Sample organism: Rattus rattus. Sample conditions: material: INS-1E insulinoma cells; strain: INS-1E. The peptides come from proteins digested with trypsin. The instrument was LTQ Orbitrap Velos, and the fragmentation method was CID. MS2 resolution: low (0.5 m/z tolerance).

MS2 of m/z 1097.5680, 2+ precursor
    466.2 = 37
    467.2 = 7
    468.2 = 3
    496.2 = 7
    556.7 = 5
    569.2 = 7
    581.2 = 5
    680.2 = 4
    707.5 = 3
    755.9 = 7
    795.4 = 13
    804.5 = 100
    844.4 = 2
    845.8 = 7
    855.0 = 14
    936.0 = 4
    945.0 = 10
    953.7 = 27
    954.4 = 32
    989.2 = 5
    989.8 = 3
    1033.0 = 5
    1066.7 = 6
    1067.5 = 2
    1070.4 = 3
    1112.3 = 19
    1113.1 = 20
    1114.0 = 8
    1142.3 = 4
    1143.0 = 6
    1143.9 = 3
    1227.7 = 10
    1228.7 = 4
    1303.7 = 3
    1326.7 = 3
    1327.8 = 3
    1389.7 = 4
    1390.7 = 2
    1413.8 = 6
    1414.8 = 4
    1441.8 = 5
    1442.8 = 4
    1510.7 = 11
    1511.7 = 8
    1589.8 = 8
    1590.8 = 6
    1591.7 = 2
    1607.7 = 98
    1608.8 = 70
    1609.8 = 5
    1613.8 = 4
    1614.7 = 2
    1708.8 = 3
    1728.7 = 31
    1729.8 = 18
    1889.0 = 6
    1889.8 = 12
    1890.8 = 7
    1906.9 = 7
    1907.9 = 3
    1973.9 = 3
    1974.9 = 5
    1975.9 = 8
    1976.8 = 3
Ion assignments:
466.2: y4+
581.2: y5+ +D
680.2: y6+ +V
1112.3: y7+ +K[+304.2054]
1227.7: y8+ +D
1326.7: y9+ +V
1413.8: y10+ +S
707.5: y10++
1510.7: y11+ +P
755.9: y11++
1607.7: y12+ +P
804.5: y12++
1708.8: y13+ +T
855.0: y13++
1906.9: y15+ +PT
954.4: y15++
1033.0: y17++ +SA
1613.8: b13+
1728.7: b14+ +D
1589.8: y12-H2O+
795.4: y12-H2O++
1889.0: y15-H2O+
1889.8: y15-NH3+
945.0: y15-H2O++
569.2: b6-H2O+
467.2: y4+ 13C
1228.7: y8+ 13C
1327.8: y9+ 13C
1414.8: y10+ 13C
1511.7: y11+ 13C
1608.8: y12+ 13C
1614.7: b13+ 13C
1729.8: b14+ 13C
1890.8: y15-NH3+ 13C
1907.9: y15+ 13C
Sequences that fit: {"[+42.0106]-SSAPTTPPSVDK[+304.2054]VDGFSR": "99%"}
Monoisotopic mass: 2193.1220 Da; Precursor mass error: -0.3 ppm; Share of listed intensity explained: 78%; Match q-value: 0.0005; From protein: Serine/threonine-protein phosphatase 2A 56 kDa regulatory subunit (Ppp2r5e, A0ABK0LBC2)